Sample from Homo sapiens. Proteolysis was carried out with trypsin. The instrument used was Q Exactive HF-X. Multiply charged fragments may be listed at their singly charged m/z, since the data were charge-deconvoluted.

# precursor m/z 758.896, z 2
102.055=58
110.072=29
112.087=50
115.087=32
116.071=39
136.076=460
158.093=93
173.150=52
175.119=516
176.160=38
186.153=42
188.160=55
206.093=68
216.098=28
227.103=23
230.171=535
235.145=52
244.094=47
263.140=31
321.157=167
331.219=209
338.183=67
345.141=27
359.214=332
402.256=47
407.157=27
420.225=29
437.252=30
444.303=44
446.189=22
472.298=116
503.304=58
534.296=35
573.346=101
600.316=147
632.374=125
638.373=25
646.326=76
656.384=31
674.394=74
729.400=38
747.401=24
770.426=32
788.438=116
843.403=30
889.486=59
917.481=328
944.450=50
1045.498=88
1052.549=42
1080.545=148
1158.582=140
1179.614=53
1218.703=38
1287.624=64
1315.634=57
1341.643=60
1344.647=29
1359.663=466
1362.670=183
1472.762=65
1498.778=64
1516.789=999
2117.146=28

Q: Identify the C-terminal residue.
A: It is arginine (R).

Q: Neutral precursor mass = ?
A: 1515.777 Da, which is the difference m/z − 1.00728 multiplied by 2.

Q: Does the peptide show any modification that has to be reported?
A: Yep: a TMT 6/10/11-plex tag on the N-terminus.

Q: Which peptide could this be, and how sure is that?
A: [+229.1629]-ELTTNEYVYR (99%)

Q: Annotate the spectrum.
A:
- immonium E, 102.055
- immonium R-NH3, 112.087
- immonium Y, 136.076
- y1-NH3, 158.093
- y1, 175.119
- TN internal, 216.098
- intact tag, 230.171
- YV-CO internal, 235.145
- NE internal, 244.094
- YV internal, 263.140
- y2-NH3, 321.157
- a1, 331.219
- y2, 338.183
- TNE internal, 345.141
- b1, 359.214
- NEY internal, 407.157
- y3-NH3, 420.225
- y3, 437.252
- a2, 444.303
- TTNE internal, 446.189
- b2, 472.298
- b3, 573.346
- y4, 600.316
- b4-H2O, 656.384
- b4, 674.394
- b5-H2O, 770.426
- b5, 788.438
- y6, 843.403
- a6, 889.486
- b6, 917.481
- y7, 944.450
- y8, 1045.498
- a7, 1052.549
- b7, 1080.545
- y9, 1158.582
- b8, 1179.614
- p, 1516.789

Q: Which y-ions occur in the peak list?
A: y1, y2, y3, y4, y6, y7, y8 and y9.

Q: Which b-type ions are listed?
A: b1, b2, b3, b4, b5, b6, b7 and b8.